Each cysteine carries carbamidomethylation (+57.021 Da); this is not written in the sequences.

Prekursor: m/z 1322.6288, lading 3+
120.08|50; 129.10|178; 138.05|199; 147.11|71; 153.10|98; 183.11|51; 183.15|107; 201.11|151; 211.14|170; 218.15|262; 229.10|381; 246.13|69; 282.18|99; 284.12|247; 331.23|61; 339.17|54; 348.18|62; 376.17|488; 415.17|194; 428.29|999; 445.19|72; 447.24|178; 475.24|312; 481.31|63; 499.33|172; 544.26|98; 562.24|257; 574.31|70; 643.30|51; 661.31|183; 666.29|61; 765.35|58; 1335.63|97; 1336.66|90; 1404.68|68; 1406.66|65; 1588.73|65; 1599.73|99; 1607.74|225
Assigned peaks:
y_1 +K	147.11
y_2 +A	218.15
y_3 +L	331.23
y_4 +P	428.29
y_5 +A	499.33
y_12	1335.63
y_13 +A	1406.66
y_15 +SN	1607.74
b_3 +DAP	284.12
b_4 +M	415.17
b_5 +F	562.24
b_6 +V	661.31
b_14	1588.73
y_1-H2O	129.10
b_6-H2O	643.30
internal PL-CO	183.15
internal PM-CO	201.11
internal PL	211.14
internal PM	229.10
internal LAP	282.18
internal PMF	376.17
internal PMFV	475.24
internal PMFVV	574.31
Imm-F	120.08
Plausible peptides:
* DAPMFVVGVNEHEYKSDLDIVSNASCTTNCLAPLAK (90%)
Modified residues: only the fixed ones
Chemical formula: C170H269N45O58S3
Monoisotopic mass: 3964.8645 Da
Precursor mass error: +0.0 ppm
Intensity explained: 79%
Backbone bonds with an ion: 13 of 35
Measured neutral mass: 3964.865 Da

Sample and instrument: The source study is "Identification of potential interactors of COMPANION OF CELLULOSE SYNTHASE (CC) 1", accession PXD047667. Taxonomy: Arabidopsis thaliana. Recorded for this sample: material: seedlings; time: 10 days growth; medium: liquid half-strength Murashige and Skoog with 1% sucrose; extract: microsomal fraction, anti-GFP immunoprecipitation. Digestion of the proteins employed trypsin. Note that the data were acquired on Q Exactive HF with HCD fragmentation.